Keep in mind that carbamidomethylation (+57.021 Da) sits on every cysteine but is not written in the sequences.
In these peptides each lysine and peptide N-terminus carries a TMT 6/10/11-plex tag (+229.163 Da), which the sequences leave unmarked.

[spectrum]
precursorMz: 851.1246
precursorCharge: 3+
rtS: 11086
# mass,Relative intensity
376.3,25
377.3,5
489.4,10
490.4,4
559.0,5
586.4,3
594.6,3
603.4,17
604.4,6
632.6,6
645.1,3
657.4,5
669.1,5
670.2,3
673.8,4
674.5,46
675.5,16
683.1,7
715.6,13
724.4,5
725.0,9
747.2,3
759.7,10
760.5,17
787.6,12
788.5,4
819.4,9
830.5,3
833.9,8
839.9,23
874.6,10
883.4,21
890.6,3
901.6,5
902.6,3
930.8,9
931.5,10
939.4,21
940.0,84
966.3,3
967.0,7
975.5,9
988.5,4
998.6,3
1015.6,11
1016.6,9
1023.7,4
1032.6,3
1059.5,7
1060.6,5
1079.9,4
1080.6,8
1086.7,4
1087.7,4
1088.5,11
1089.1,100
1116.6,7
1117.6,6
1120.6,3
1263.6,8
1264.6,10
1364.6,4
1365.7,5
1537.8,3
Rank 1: WETLNDAGFTTANNIANLK
ID confidence: confident, 99%
Monoisotopic mass: 2550.3484 Da | Mass error: +1.4 ppm | Explained intensity: 46% | Backbone bonds with an ion: 14 of 18 | Protein match: Cyclin-dependent kinase 2-interacting protein (CINP, Q9BW66) | Taxon: Homo sapiens | Precursor neutral mass: 2550.352 Da | Order taken from the database: W1-N5
Fragment matches: 376.3 y1, 377.3 y1+i, 489.4 y2, 490.4 y2+i, 586.4 y3-NH3, 594.6 y9(2+), 603.4 y3, 604.4 y3+i, 645.1 y10(2+), 657.4 y4-NH3, 673.8 b10-H2O(2+), 674.5 y4, 675.5 y4+i, 683.1 b10(2+), 724.4 b11-H2O(2+), 747.2 y12(2+), 787.6 y5, 788.5 y5+i, 839.9 y14(2+), 883.4 b14(2+), 901.6 y6, 902.6 y6+i, 939.4 b15(2+), 988.5 b6, 998.6 y7-NH3, 1015.6 y7, 1016.6 y7+i, 1059.5 b7, 1060.6 b7+i, 1086.7 y8, 1088.5 b18(2+) or a8, 1116.6 b8, 1263.6 b9, 1364.6 b10

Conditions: Species of origin: Homo sapiens. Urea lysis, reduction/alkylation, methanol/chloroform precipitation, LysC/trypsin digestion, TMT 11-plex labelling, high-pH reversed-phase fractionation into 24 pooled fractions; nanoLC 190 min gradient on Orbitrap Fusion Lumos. The sample: run type: fraction series; strain: Jurkat; material: cells; health: T-cell acute lymphoblastic leukemia cell line; time: 4 hours; tmt channels: vehicle (DMSO) x3, ALV1 1 µM, ALV2 1 µM; fraction: 2. enzyme=trypsin. Precursors were fragmented using CID; instrument: Orbitrap Fusion Lumos. Low-resolution MS/MS; allow 0.5 m/z on fragment masses.